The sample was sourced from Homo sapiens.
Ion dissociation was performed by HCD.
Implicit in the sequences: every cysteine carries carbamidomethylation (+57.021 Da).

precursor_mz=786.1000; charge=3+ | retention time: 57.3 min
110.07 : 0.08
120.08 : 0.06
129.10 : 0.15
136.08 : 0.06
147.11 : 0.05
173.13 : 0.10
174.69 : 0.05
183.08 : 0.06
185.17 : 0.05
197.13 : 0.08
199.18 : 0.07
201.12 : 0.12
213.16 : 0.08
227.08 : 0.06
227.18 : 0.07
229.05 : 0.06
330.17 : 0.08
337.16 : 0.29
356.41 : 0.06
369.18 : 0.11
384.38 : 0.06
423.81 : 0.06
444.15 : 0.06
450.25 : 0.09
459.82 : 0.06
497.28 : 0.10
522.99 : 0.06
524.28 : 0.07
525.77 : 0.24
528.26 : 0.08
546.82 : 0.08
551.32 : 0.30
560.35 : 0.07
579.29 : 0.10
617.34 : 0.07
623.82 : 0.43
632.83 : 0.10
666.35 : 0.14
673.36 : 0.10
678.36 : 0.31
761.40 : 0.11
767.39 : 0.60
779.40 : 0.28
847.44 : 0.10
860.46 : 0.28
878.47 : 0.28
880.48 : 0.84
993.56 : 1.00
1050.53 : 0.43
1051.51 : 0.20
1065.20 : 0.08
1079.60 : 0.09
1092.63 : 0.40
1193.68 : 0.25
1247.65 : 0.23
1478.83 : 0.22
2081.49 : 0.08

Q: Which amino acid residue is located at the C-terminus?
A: Lysine, symbol K.

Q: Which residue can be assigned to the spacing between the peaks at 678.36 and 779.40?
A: The spacing comes out at 101.04. That corresponds to threonine (T), residue mass 101.05.

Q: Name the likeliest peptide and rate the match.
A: AQHLEVTVGDLTVIITDFKEK, 0.99

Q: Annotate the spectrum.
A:
| m/z | ion |
|---|---|
| 993.56 | y8 |
| 880.48 | y7 |
| 767.39 | y6 |
| 1050.53 | b10 |
| 623.82 | b12-H2O++ |
| 1092.63 | y9 |
| 678.36 | b6 |
| 551.32 | y4 |
| 337.16 | b3 |
| 860.46 | b8-H2O |
| 779.40 | b7 |
| 878.47 | b8 |
| 1193.68 | y10 |
| 525.77 | b10++ |
| 1478.83 | y13 |
| 129.10 | y1-H2O |
| 666.35 | y5 |
| 201.12 | internal VT |
| 761.40 | b7-H2O |
| 497.28 | y8++ |
| 173.13 | internal VT-CO |
| 673.36 | b13-H2O++ |
| 579.29 | b5 |
| 632.83 | b12++ |
| 450.25 | b4 |
| 110.07 | immonium H |
| 213.16 | internal VI |
| 546.82 | y9++ |
| 330.17 | internal EVT |
| 227.18 | internal II |
| 199.18 | internal II-CO |
| 120.08 | immonium F |
| 183.08 | b2-NH3 |
| 147.11 | y1 |
| 185.17 | internal VI-CO |

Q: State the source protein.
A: YY1-associated factor 2 (YAF2, Q8IY57), residues 113 to 133.

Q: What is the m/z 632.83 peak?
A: m/z 632.83 is identified as b12++, representing the first 12 residues (AQHLEVTVGDLT), charge 2+.

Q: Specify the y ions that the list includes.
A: y1, y4, y5, y6, y7, y8, y9, y10 and y13.

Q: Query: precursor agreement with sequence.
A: Calculation gives m/z 786.0968, hence an error of +4.1 ppm.